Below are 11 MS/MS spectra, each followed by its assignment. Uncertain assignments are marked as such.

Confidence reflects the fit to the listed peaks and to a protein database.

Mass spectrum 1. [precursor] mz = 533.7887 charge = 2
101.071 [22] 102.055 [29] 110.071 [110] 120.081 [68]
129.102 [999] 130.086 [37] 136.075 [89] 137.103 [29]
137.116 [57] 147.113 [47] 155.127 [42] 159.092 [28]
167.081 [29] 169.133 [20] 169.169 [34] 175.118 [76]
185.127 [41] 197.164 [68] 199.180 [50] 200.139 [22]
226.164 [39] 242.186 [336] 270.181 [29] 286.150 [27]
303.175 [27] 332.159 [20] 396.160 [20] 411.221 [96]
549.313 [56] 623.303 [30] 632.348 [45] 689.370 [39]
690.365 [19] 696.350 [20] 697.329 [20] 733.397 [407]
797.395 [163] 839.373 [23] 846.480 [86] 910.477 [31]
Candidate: (+57.02)-VITM(+15.99)FVQR [90%]
PTMs: carbamidomethylation on the N-terminus and oxidation on M4; Chemical formula: C47H79N13O13S; Mass error: -1.2 ppm; Cleavages seen: 6 of 7; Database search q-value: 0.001; From protein: X-ray repair cross-complementing protein 5 (XRCC5, P13010)
Assigned peaks: y1 = 175.12, y2 = 303.18, y4 = 549.31, y5 = 696.35, y6 = 797.40, y7 = 910.48, b2 = 270.18, y2-NH3 = 286.15, y5-CH4SO = 632.35, y6-CH4SO = 733.40, y7-CH4SO = 846.48, a1 = 129.10, a2 = 242.19, internal TM(+15.99)F = 396.16, imm. Q = 101.07, imm. F = 120.08

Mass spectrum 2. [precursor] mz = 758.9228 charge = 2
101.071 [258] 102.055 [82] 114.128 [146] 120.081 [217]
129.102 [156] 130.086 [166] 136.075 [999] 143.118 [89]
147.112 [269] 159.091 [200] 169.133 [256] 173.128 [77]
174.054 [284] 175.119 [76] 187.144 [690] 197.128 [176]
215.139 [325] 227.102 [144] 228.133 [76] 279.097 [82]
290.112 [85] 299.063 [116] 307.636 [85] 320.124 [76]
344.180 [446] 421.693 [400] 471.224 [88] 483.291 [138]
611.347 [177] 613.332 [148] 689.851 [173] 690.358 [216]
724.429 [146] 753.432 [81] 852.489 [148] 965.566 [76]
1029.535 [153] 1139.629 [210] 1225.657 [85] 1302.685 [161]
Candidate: TIYSSLQLQALNR(+10.01) [99%]
PTMs: a heavy SILAC label on R13; Chemical formula: C60[13C]6H111N15[15N]4O21; Mass error: +1.7 ppm; Cleavages seen: 7 of 12; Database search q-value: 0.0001; From protein: Homeobox protein DLX-1 (DLX1, P56177)
Assigned peaks: y4 = 483.29, y5 = 611.35, y6 = 724.43, y7 = 852.49, y8 = 965.57, y10 = 1139.63, y11 = 1302.69, b2 = 215.14, b2-H2O = 197.13, a2 = 187.14, internal LN = 228.13, imm. Q = 101.07, imm. Y = 136.08

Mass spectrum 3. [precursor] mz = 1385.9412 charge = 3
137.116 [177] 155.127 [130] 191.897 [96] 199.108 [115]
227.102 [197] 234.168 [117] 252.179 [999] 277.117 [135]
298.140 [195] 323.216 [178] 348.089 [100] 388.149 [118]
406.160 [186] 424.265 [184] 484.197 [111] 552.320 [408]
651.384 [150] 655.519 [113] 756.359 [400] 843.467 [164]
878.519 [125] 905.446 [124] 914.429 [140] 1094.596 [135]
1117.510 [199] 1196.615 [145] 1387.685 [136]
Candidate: EFEVK(+8.01)DPELEAQGDDM(+15.99)VC(+57.02)DDPEAGEMTSENLVQTAPK(+8.01) [80%]; else EFEVK(+8.01)DPELEAQGDDMVC(+57.02)DDPEAGEM(+15.99)TSENLVQTAPK(+8.01) [10%]; else something else [10%]
The site of the modification is ambiguous.
From protein: ATP-dependent RNA helicase DDX24 (DDX24, Q9GZR7)
Assigned peaks (first sequence): y1 = 155.13, y2 = 252.18, y3 = 323.22, y4 = 424.27, y5 = 552.32, y6 = 651.38, y8 = 878.52, y10 = 1094.60, y17²⁺ = 905.45, b2 = 277.12, b3 = 406.16, b6 = 756.36, y1-H2O = 137.12, y2-H2O = 234.17, b3-H2O = 388.15, internal PE-CO = 199.11, internal PE = 227.10, internal PEA = 298.14

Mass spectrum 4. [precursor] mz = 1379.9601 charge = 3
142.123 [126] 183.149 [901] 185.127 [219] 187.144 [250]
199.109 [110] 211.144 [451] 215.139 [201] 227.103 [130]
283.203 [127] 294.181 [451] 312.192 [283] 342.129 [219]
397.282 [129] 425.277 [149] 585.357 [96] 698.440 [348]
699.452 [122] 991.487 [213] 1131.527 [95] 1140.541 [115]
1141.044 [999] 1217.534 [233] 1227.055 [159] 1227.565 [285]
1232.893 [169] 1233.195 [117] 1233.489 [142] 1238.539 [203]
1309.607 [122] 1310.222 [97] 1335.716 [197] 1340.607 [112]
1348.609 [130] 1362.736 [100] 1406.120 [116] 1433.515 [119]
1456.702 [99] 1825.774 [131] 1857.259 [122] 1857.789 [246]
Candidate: LTPLPEDNSM(+15.99)NVDQDGDPSDR(+10.01)MEVQEQEEDISSLIR(+10.01) [85%]; else something else [15%]
PTMs: oxidation on M10, a heavy SILAC label on R21 and a heavy SILAC label on R36; Chemical formula: C155[13C]12H269N39[15N]8O70S2; Mass error: +1.1 ppm; Cleavages seen: 12 of 35; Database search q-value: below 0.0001; From protein: DNA-dependent protein kinase catalytic subunit (PRKDC, P78527)
Assigned peaks: y1 = 185.13, y5 = 585.36, y6 = 698.44, y12 = 1456.70, y16²⁺ = 991.49, y19²⁺ = 1141.04, y21²⁺ = 1227.06, y23²⁺ = 1348.61, y24²⁺ = 1406.12, b2 = 215.14, b3 = 312.19, b4 = 425.28, b17 = 1857.79, b3-H2O = 294.18, b12-H2O = 1309.61, a2 = 187.14, a4 = 397.28, internal PL-CO = 183.15, internal TP = 199.11, internal PL = 211.14, internal PE = 227.10, internal PED = 342.13, y21²⁺ isotope = 1227.57

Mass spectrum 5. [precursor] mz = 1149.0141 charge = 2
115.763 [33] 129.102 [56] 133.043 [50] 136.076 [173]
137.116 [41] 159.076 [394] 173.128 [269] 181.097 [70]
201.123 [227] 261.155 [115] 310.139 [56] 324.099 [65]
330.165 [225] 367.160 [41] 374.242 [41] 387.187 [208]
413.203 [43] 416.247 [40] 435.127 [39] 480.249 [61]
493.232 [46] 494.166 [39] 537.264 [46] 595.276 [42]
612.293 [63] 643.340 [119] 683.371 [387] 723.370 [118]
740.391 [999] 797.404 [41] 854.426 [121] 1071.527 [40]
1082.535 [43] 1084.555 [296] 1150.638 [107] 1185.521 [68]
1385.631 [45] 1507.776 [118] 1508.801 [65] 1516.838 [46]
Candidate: SLEYC(+57.02)STASIDSENPPD(+57.02)LNK [70%]; else something else [30%]
Assigned peaks: y2 = 261.16, y3 = 374.24, y5 = 643.34, y6 = 740.39, y7 = 854.43, y10 = 1185.52, y12 = 1385.63, b2 = 201.12, b3 = 330.17, b4 = 493.23, y1-H2O = 129.10, y6-NH3 = 723.37, a2 = 173.13, internal AS = 159.08, internal YC(+57.02) = 324.10, internal PPD(+57.02) = 367.16, internal ASID = 387.19, imm. C(cam) = 133.04, imm. Y = 136.08

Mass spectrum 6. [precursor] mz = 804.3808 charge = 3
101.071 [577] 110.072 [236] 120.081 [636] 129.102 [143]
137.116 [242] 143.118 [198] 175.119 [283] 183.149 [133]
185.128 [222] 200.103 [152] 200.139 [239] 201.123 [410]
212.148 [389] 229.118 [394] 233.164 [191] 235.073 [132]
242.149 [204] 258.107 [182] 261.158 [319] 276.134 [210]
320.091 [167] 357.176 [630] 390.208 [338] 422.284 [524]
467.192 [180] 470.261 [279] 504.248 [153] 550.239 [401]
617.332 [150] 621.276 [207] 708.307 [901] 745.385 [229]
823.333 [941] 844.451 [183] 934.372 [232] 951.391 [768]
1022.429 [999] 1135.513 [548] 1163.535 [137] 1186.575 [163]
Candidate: VEQLFQVM(+15.99)N(+0.98)GILAQDSAC(+57.02)SQR [95%]
PTMs: oxidation on M8, deamidation on N9 and carbamidomethylation on C18; Chemical formula: C100H163N29O36S2; Mass error: -2.1 ppm; Cleavages seen: 16 of 20; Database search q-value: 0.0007; From protein: DNA-dependent protein kinase catalytic subunit (PRKDC, P78527)
Assigned peaks: y1 = 175.12, y3 = 390.21, y4 = 550.24, y5 = 621.28, y6 = 708.31, y7 = 823.33, y8 = 951.39, y9 = 1022.43, y10 = 1135.51, b2 = 229.12, b3 = 357.18, b4 = 470.26, b5 = 617.33, b6 = 745.39, b7 = 844.45, b10 = 1163.54, y8-NH3 = 934.37, y8-H2O²⁺ = 467.19, a2 = 201.12, internal LA = 185.13, internal AQ = 200.10, internal LF-CO = 233.16, internal QL = 242.15, internal EQ = 258.11, internal LF = 261.16, internal FQ = 276.13, internal M(+15.99)N(+0.98)G = 320.09, imm. Q = 101.07, imm. F = 120.08

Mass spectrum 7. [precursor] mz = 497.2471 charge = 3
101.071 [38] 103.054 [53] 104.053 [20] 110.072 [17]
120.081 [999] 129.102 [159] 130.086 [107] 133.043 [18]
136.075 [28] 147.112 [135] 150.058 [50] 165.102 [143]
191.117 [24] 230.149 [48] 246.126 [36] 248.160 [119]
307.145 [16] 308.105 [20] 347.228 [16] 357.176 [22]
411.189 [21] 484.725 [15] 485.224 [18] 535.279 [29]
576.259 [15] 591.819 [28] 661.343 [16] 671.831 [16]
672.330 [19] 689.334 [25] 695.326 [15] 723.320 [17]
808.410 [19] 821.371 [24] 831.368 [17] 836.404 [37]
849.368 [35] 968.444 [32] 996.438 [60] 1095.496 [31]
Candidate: FC(+57.02)LFH(+57.02)SFFVTK [70%]; else something else [30%]
Assigned peaks: y1 = 147.11, y2 = 248.16, y3 = 347.23, y8²⁺ = 535.28, y9²⁺ = 591.82, y10²⁺ = 671.83, b2 = 308.11, b6 = 849.37, b7 = 996.44, y1-H2O = 129.10, y1-NH3 = 130.09, y2-H2O = 230.15, a6 = 821.37, a7 = 968.44, internal FH(+57.02)SF = 576.26, imm. H = 110.07, imm. F = 120.08, imm. C(cam) = 133.04, y10²⁺ isotope = 672.33

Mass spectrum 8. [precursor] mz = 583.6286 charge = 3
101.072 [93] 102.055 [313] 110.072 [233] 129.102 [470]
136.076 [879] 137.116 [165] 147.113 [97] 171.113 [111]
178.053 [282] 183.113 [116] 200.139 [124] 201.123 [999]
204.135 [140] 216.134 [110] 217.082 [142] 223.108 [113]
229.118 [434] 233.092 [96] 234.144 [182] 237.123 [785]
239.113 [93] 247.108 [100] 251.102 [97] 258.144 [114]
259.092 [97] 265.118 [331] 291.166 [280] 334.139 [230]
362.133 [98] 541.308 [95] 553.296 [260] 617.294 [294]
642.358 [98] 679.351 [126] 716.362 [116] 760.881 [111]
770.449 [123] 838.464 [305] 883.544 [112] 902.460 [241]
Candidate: VEYSEEELKTH(+57.02)ISK [70%]; else something else [30%]
Assigned peaks: y1 = 147.11, y2 = 234.14, y4 = 541.31, y5 = 642.36, y6 = 770.45, y7 = 883.54, y11²⁺ = 679.35, y12²⁺ = 760.88, b2 = 229.12, y1-H2O = 129.10, y2-H2O = 216.13, a2 = 201.12, imm. E = 102.06, imm. H = 110.07, imm. Y = 136.08

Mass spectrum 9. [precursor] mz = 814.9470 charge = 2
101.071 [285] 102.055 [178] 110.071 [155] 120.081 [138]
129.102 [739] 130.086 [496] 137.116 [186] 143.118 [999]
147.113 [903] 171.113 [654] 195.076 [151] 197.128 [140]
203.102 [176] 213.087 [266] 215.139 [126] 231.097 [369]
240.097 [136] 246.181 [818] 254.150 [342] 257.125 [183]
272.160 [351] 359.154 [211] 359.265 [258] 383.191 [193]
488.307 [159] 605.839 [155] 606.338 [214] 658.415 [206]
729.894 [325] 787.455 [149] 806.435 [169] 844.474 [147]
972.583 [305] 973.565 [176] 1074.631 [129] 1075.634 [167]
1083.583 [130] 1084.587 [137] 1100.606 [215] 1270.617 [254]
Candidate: GITEQQKE(+57.02)GLEIVK [40%]; else GITEQQK(+57.02)EGLEIVK [35%]; else something else [25%]
The site of the modification is ambiguous.
Assigned peaks (first sequence): y1 = 147.11, y2 = 246.18, y3 = 359.27, y4 = 488.31, y6 = 658.42, y7 = 844.47, y12²⁺ = 729.89, b2 = 171.11, b3 = 272.16, b11 = 1270.62, y1-H2O = 129.10, y1-NH3 = 130.09, y10-H2O²⁺ = 605.84, y10-NH3²⁺ = 606.34, b3-H2O = 254.15, b4-H2O = 383.19, a2 = 143.12, precursor-NH3²⁺ = 806.44, internal IT-H2O = 197.13, internal TE-CO = 203.10, internal TE-H2O = 213.09, internal IT = 215.14, internal TE = 231.10, internal QQ = 257.13, internal TEQ = 359.15, imm. Q = 101.07, imm. E = 102.06

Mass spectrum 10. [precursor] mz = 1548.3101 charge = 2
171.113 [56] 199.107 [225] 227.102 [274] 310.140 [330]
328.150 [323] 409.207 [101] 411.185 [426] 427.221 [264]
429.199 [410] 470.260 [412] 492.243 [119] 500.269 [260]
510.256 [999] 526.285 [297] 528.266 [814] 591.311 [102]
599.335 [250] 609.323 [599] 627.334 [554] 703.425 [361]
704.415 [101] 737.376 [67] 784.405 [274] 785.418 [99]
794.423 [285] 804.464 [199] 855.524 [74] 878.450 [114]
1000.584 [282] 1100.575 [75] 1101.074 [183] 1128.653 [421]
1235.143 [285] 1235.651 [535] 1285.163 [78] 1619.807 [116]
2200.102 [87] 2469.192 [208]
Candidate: TPETVVPTAPELQISTSTDQPVTPK(+8.01)PTSR(+10.01) [90%]
PTMs: a heavy SILAC label on K25 and a heavy SILAC label on R29; Chemical formula: C121[13C]12H221N29[15N]6O48; Mass error: -3.1 ppm; Cleavages seen: 13 of 28; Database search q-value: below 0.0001; From protein: Mediator of DNA damage checkpoint protein 1 (MDC1, Q14676)
Assigned peaks: y4 = 470.26, y6 = 703.43, y7 = 804.46, y9 = 1000.58, y10 = 1128.65, y15 = 1619.81, y20²⁺ = 1100.58, y23²⁺ = 1235.14, b2 = 199.11, b3 = 328.15, b4 = 429.20, b5 = 528.27, b6 = 627.33, b12 = 1235.65, b3-H2O = 310.14, b4-H2O = 411.19, b5-H2O = 510.26, b6-H2O = 609.32, b9-H2O = 878.45, a2 = 171.11, a5 = 500.27, a6 = 599.34, internal PE = 227.10, internal PETV = 427.22, internal PETVV = 526.29, y20²⁺ isotope = 1101.07

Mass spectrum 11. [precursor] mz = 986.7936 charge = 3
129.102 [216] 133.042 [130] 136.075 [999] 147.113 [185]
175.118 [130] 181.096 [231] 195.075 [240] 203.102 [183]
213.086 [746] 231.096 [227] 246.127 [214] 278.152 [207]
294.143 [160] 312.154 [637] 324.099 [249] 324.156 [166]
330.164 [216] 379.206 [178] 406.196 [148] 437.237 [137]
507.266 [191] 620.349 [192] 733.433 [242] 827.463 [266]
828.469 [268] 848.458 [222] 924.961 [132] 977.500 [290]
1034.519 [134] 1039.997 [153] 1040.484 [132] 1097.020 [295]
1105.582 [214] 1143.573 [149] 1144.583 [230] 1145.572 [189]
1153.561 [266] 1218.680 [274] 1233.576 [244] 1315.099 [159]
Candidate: ETVYC(+57.02)LNDDD(+57.02)ETEVLKEDIIQGFR [20%]; else ETVYC(+57.02)LNDDDETE(+57.02)VLKEDIIQGFR [20%]; else ETVYC(+57.02)LNDDDE(+57.02)TEVLKEDIIQGFR [20%]; else something else [40%]
The site of the modification is ambiguous.
Assigned peaks (first sequence): y1 = 175.12, y3 = 379.21, y4 = 507.27, y5 = 620.35, y6 = 733.43, y7 = 848.46, y8 = 977.50, y9 = 1105.58, y10 = 1218.68, y15²⁺ = 924.96, y17²⁺ = 1040.00, y18²⁺ = 1097.02, y19²⁺ = 1153.56, y20²⁺ = 1233.58, y21²⁺ = 1315.10, b2 = 231.10, b3 = 330.16, b2-H2O = 213.09, b3-H2O = 312.15, a2 = 203.10, internal YC(+57.02) = 324.10, imm. C(cam) = 133.04, imm. Y = 136.08

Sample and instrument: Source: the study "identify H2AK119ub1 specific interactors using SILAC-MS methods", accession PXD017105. Taxon: Homo sapiens. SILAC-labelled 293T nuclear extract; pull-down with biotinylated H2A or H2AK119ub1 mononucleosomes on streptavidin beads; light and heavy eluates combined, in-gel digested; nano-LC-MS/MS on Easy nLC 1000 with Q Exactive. Sample details: strain: HEK293T; material: nuclear extract pull-down; extract: mononucleosome pull-down, in-gel digest; bait: H2AK119ub1 mononucleosome and unmodified H2A mononucleosome mixed. The peptides result from digestion with trypsin. Instrument and fragmentation method: Q Exactive, HCD.